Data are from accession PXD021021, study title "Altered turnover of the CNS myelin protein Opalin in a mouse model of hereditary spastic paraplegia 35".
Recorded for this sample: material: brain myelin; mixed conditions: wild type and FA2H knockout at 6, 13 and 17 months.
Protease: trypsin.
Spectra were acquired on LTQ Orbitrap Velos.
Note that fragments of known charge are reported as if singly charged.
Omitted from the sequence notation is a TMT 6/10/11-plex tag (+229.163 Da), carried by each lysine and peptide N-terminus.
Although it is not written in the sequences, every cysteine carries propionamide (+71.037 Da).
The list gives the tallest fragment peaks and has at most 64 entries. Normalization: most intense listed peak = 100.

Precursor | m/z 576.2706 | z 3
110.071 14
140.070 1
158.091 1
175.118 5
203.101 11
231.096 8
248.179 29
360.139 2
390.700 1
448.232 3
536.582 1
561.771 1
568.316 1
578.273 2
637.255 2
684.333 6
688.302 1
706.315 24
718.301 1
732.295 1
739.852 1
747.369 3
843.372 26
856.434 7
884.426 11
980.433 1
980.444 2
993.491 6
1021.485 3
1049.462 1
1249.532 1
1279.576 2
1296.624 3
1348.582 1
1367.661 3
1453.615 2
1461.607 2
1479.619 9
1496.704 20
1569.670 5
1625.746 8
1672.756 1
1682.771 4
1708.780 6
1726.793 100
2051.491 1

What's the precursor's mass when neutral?
Take the m/z, subtract 1.00728, multiply what remains by 3, and you get 1725.790 Da.

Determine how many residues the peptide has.
Number of residues: 12.

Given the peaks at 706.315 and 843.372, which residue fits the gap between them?
The peaks are 137.057 apart, matching histidine (H) with residue mass 137.059.

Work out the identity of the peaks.
| m/z | ion |
|---|---|
| 175.12 | y1 +R |
| 448.23 | y3 +CV |
| 706.32 | y5 +EE |
| 843.37 | y6 +H |
| 980.43 | y7 +H |
| 747.37 | b5 |
| 884.43 | b6 +H |
| 1021.49 | b7 +H |
| 1279.58 | b9 +EE |
| 1453.62 | b10 +C |
| 158.09 | y1-NH3 |
| 688.30 | y5-H2O |
| 1049.46 | y8-H2O |
| 1249.53 | y10-H2O |
| 718.30 | b10-H2O²⁺ |
| 856.43 | a6 |
| 993.49 | a7 |
| 1726.79 | parent |
| 110.07 | immonium H |

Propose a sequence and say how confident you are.
TEEASHHEECVR - secure

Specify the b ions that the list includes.
b5, b6, b7, b9 and b10.

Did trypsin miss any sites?
None.

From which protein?
Septin-8 (Septin8, Q8CHH9), residues 71 to 82.

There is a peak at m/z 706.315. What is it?
m/z 706.315 represents y5, namely the last 5 residues (EECVR), charge 1+.